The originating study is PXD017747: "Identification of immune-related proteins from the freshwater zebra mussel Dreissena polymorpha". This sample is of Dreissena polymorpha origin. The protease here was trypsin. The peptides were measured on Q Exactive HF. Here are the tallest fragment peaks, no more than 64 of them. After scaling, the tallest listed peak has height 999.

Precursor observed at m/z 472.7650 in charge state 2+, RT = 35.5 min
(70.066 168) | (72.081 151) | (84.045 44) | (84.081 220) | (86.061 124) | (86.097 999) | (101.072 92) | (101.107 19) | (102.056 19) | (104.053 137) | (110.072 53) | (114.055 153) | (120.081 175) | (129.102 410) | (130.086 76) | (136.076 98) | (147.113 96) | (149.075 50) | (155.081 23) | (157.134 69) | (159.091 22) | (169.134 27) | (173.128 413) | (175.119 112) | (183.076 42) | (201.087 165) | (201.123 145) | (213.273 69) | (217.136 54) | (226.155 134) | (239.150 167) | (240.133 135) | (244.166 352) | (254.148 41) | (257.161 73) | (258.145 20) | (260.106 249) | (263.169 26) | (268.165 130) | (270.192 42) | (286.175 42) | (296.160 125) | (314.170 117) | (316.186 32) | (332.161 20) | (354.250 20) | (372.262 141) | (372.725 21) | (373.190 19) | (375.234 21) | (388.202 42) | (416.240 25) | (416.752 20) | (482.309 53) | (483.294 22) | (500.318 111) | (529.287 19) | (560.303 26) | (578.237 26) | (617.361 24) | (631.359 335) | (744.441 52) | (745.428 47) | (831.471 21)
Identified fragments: [(147.11, "y1 +K"), (244.17, "y2 +P"), (372.26, "y3 +K"), (500.32, "y4 +Q"), (631.36, "y5 +M"), (316.19, "y5²⁺"), (744.44, "y6 +L"), (372.73, "y6²⁺"), (831.47, "y7 +S"), (416.24, "y7²⁺"), (114.06, "b1 +(ac)-A"), (201.09, "b2 +S"), (314.17, "b3 +L"), (129.10, "y1-H2O"), (130.09, "y1-NH3"), (226.16, "y2-H2O"), (354.25, "y3-H2O"), (482.31, "y4-H2O"), (483.29, "y4-NH3"), (183.08, "b2-H2O"), (296.16, "b3-H2O"), (86.06, "a1"), (286.18, "a3"), (173.13, "int. SL-CO"), (201.12, "int. SL"), (257.16, "int. QK"), (260.11, "int. MQ"), (332.16, "int. SLM"), (373.19, "int. LMQ"), (388.20, "int. MQK"), (70.07, "imm. P"), (84.05, "imm. Q-NH3"), (84.08, "imm. K-NH3"), (86.10, "imm. L/I"), (101.07, "imm. Q"), (101.11, "imm. K"), (104.05, "imm. M")]
Top candidate: (ac)-ASLMQKPK
Chance of being right: 99%
PTMs: acetylation on the N-terminus; Cleavages seen: 7 of 7; Protein match: Small nuclear ribonucleoprotein Sm D2 (DPMN_094734, A0A9D4L5L1); Residues: 2-9; Protein's organism: Dreissena polymorpha